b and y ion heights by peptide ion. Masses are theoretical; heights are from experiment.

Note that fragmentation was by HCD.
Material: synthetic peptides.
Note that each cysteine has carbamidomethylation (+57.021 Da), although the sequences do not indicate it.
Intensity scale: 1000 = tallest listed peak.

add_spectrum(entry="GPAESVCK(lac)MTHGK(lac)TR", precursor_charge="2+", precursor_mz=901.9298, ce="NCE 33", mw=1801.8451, peaks=[(155.081, 312, "b2"), (175.119, 164, "y1"), (226.119, 267, "b3"), (276.167, 101, "y2"), (355.161, 170, "b4"), (442.193, 74, "b5"), (476.283, 64, "y3"), (533.304, 492, "y4"), (541.262, 65, "b6"), (551.787, 13, "y8++"), (631.803, 14, "y9++"), (635.781, 13, "b11++"), (670.363, 415, "y5"), (701.292, 21, "b7"), (771.411, 445, "y6"), (902.451, 1000, "y7"), (1102.567, 346, "y8"), (1327.577, 65, "b12")])

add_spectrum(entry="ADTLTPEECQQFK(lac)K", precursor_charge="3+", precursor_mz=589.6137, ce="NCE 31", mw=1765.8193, peaks=[(147.113, 1000, "y1"), (187.071, 264, "b2"), (288.119, 359, "b3"), (347.229, 305, "y2"), (401.203, 34, "b4"), (494.297, 291, "y3"), (502.251, 250, "b5"), (622.356, 172, "y4"), (683.819, 25, "y10++"), (750.414, 154, "y5"), (857.389, 9, "b8")])

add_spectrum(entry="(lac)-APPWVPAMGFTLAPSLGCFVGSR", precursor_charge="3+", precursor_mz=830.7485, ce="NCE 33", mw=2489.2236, peaks=[(144.066, 85, "b1"), (175.119, 629, "y1"), (241.118, 1000, "b2"), (262.151, 120, "y2"), (319.172, 393, "y3"), (338.171, 321, "b3"), (418.241, 220, "y4"), (524.250, 441, "b4"), (565.309, 270, "y5"), (623.319, 298, "b5"), (782.361, 385, "y7"), (791.409, 114, "b7"), (895.445, 188, "y8"), (1925.929, 191, "b18")])

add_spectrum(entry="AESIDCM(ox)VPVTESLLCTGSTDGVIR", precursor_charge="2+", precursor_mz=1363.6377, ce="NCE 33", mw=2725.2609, peaks=[(175.119, 331, "y1"), (201.087, 76, "b2"), (288.119, 175, "b3"), (288.203, 86, "y2"), (444.293, 1000, "y4"), (516.230, 99, "b5"), (559.320, 123, "y5"), (660.367, 64, "y6"), (747.400, 86, "y7"), (804.421, 271, "y8"), (905.469, 235, "y9")])

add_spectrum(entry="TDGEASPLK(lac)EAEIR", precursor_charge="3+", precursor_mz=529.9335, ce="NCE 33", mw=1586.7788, peaks=[(175.119, 1000, "y1"), (217.082, 66, "b2"), (288.203, 858, "y2"), (417.246, 247, "y3"), (488.283, 358, "y4"), (586.278, 63, "b11++"), (617.325, 341, "y5"), (817.441, 899, "y6"), (930.525, 65, "y7")])

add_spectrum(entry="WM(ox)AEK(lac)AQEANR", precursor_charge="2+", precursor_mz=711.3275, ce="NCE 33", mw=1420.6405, peaks=[(175.119, 140, "y1"), (289.162, 53, "y2"), (334.122, 166, "b2"), (360.199, 119, "y3"), (405.159, 57, "b3"), (489.242, 98, "y4"), (534.202, 39, "b4"), (617.300, 150, "y5"), (688.337, 359, "y6"), (888.453, 362, "y7"), (1017.496, 266, "y8"), (1088.533, 1000, "y9"), (1235.568, 91, "y10")])

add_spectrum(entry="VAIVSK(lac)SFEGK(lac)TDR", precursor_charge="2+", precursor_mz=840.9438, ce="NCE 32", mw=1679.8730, peaks=[(171.113, 576, "b2"), (175.119, 958, "y1"), (284.197, 1000, "b3"), (290.146, 219, "y2"), (383.265, 61, "b4"), (391.194, 401, "y3"), (470.297, 30, "b5"), (591.310, 229, "y4"), (606.299, 37, "y9++"), (648.331, 382, "y5"), (649.815, 96, "y10++"), (791.410, 183, "y13++"), (904.514, 63, "b8"), (924.442, 993, "y7"), (1011.474, 991, "y8"), (1090.578, 238, "b10"), (1211.590, 461, "y9"), (1298.622, 770, "y10"), (1397.691, 299, "y11")])

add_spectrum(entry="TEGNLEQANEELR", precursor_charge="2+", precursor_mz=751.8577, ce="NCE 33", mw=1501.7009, peaks=[(175.119, 961, "y1"), (231.098, 217, "b2"), (288.203, 351, "y2"), (430.217, 248, "y7++"), (546.288, 284, "y4"), (660.331, 623, "y5"), (731.368, 1000, "y6")])